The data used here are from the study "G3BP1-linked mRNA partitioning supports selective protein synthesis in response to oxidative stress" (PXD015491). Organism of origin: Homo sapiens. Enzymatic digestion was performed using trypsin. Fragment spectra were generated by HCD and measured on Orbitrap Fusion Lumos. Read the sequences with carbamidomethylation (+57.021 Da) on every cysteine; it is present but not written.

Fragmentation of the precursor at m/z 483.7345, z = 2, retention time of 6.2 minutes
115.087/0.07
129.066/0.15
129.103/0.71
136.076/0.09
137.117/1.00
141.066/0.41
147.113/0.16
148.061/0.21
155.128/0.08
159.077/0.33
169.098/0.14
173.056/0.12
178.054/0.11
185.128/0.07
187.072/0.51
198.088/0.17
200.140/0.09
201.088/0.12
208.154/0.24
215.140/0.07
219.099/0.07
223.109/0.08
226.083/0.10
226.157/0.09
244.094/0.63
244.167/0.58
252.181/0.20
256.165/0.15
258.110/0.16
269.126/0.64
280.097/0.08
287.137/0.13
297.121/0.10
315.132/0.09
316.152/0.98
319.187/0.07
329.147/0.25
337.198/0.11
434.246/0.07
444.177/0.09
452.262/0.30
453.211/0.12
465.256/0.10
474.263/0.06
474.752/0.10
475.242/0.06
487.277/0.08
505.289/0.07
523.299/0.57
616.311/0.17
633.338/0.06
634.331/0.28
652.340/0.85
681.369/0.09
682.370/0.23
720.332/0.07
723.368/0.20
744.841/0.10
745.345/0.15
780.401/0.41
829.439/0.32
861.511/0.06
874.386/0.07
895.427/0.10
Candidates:
  ADGAEAK(+8)PAE	0.99
Intensity explained: 51%
Bonds covered: 9 of 9
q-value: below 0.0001
Source protein: Myosin-9 (MYH9, P35579)
Position in protein: 1951-1960
Species: Homo sapiens
Precursor neutral mass: 965.454 Da
Ion assignments:
316.15	y3
652.34	y6
244.09	b3
523.30	y5
187.07	b2
780.40	y8
159.08	a2
452.26	y4
634.33	y6-H2O
329.15	int GAEA
208.15	int AK(+8)
148.06	y1
258.11	int GAE
129.07	int GA
169.10	int PA
287.14	a4
173.06	int DG
201.09	y2-H2O
337.20	int EAK(+8)
226.08	b3-H2O
297.12	b4-H2O
895.43	y9
315.13	b4
444.18	b5
434.25	y4-H2O
219.10	y2
505.29	y5-H2O
319.19	int EAK(+8)-H2O